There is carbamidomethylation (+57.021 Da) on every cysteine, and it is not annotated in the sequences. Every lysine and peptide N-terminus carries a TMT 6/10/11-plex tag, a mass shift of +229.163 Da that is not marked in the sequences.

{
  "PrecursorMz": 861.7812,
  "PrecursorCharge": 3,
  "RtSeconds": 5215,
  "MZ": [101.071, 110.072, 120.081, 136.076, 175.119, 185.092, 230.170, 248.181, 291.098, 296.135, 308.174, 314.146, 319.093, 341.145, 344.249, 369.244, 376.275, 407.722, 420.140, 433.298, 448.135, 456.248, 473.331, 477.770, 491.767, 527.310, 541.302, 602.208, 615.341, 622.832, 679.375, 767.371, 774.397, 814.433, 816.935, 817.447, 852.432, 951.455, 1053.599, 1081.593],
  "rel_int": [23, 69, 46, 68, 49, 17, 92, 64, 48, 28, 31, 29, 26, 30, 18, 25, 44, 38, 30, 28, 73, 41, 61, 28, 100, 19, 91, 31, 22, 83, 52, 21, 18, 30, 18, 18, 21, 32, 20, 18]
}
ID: RNDAQPAVYLFQPSPDQLHTG
Match probability: 0.99
Not ruled out: nothing close
Molecular formula: C112[13C]4H176N31[15N]O35
Error: +5.3 ppm
Backbone bonds with an ion: 10 of 20
From protein: Ig-like domain-containing protein (A0A8I3NNP1)
Protein positions: 115-135
Ions assigned:
mz,ion
101.071,Imm-Q
110.072,Imm-H
120.081,Imm-F
136.076,Imm-Y
185.092,internal PS
230.170,tag ion
296.135,y3-H2O
308.174,b3^2
314.146,y3
341.145,internal PDQ
407.722,b5^2
456.248,b6^2
491.767,b7^2
541.302,b8^2
615.341,b3
622.832,b9^2
679.375,b10^2
767.371,y7
814.433,b5
816.935,b12^2
951.455,y9
1053.599,a8
1081.593,b8

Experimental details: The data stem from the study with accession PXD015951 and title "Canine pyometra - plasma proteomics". Species sampled: Canis lupus familiaris. Sample conditions: material: blood plasma. The peptides come from proteins digested with trypsin. What were the spectra measured on? Q Exactive Plus.